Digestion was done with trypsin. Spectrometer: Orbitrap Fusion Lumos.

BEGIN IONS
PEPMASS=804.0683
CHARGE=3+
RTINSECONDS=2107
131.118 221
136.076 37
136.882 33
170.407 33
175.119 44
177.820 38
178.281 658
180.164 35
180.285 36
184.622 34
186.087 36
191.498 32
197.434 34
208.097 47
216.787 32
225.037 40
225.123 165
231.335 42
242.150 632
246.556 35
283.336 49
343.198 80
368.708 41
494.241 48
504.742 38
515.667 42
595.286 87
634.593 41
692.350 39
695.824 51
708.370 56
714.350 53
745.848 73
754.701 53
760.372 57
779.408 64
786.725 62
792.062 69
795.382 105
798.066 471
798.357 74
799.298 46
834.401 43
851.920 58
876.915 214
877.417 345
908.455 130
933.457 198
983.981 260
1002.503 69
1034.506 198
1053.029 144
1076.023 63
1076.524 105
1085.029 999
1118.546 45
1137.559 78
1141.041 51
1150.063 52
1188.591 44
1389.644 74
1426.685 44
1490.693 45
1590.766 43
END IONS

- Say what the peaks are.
  175.119 y1
494.241 y4
595.286 y5
708.370 y6
779.408 y7
908.455 y8
1137.559 y10
1389.644 y12
1490.693 y13
745.848 y13++
795.382 y14++
876.915 y15++
933.457 y16++
983.981 y17++
1034.506 y18++
1085.029 y19++
242.150 b2
343.198 b3
851.920 b15++
1118.546 b20++
1188.591 y11-CH4SO
1426.685 y13-CH4SO
1002.503 y18-CH4SO++
1053.029 y19-CH4SO++
1076.023 y19-H2O++
1076.524 y19-NH3++
225.123 b2-NH3
692.350 b12-H2O++
798.066 prec-H2O+++
136.076 Y immonium
877.417 y15++ isotope

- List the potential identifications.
  LQTTTIYVTHDQTEALTM[Oxidation]ATR
Confidence: 0.99

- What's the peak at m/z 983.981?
  What appears at m/z 983.981 is y17++, namely the last 17 residues (TIYVTHDQTEALTMATR), charge 2+.

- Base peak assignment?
  The ion at m/z 1085.029 is y19++, corresponding to the last 19 residues (TTTIYVTHDQTEALTMATR), charge 2+.

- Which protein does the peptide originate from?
  Oligosaccharides import ATP-binding protein MsmX (msmX, P94360), residues 184 to 204.